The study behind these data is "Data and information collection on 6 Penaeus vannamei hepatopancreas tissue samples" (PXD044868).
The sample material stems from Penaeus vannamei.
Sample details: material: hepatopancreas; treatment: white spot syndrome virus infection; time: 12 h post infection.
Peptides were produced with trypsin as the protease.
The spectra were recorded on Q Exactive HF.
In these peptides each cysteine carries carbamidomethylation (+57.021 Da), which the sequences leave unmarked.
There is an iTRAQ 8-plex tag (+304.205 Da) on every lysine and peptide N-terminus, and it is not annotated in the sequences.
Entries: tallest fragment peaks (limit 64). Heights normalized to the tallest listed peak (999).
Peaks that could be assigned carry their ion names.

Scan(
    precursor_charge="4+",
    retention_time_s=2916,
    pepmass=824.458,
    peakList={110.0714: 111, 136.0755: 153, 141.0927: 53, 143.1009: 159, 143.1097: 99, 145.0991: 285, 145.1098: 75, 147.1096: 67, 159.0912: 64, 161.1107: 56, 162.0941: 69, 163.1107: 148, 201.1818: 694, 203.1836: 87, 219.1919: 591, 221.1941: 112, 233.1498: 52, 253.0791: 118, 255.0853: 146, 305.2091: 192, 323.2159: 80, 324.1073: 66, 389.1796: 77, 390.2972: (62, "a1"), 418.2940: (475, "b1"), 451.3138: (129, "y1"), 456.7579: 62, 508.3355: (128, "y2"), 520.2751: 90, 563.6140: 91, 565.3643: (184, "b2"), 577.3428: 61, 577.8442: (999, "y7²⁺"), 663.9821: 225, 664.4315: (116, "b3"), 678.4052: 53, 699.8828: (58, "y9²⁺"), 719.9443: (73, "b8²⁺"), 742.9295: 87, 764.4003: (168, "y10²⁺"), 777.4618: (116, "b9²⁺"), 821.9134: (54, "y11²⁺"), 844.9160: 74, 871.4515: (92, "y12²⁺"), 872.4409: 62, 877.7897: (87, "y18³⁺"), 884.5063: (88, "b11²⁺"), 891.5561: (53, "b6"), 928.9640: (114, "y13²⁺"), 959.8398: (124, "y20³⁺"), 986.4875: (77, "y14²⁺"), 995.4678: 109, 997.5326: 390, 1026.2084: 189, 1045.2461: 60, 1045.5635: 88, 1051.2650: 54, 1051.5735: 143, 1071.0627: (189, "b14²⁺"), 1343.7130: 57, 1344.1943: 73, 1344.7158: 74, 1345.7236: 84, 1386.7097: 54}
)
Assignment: LFVGGIKDDVDEEDLRETFGK (very high)
Modifications: only the fixed ones
Chemical formula: C126[13C]21H236N35[15N]3O46
Theoretical neutral mass: 3293.7912 Da
Cleavages seen: 13 of 20
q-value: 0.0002
Order not fixed by the main ion series: G4-I6, E13-D14, L15-F19